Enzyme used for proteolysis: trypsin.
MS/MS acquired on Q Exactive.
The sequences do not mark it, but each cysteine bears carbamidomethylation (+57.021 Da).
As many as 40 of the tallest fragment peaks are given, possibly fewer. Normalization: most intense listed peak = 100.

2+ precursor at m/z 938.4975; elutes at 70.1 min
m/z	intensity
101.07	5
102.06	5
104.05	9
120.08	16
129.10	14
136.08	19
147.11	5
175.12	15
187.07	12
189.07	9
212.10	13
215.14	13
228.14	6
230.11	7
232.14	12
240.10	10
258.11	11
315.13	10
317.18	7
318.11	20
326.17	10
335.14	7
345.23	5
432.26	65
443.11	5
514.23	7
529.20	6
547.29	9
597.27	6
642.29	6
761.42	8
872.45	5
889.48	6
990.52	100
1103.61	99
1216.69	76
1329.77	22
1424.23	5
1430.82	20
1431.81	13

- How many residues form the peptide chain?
  A total of 17 residues.

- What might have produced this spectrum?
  {"MGEQTLLITQTIDSIGR": "99%"}

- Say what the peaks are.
  175.12 y1, 232.14 y2, 345.23 y3, 432.26 y4, 547.29 y5, 761.42 y7, 889.48 y8, 990.52 y9, 1103.61 y10, 1216.69 y11, 1329.77 y12, 1430.82 y13, 189.07 b2, 318.11 b3, 872.45 y8-NH3, 529.20 b5-H2O, 642.29 b6-H2O, 187.07 internal GE, 212.10 internal QT-H2O, 215.14 internal TL, 230.11 internal QT, 240.10 internal EQ-H2O, 258.11 internal EQ, 315.13 internal GEQ, 101.07 immonium Q, 102.06 immonium E, 104.05 immonium M

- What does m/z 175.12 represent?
  The signal at m/z 175.12 is annotated y1: the last residue (R), charge 1+.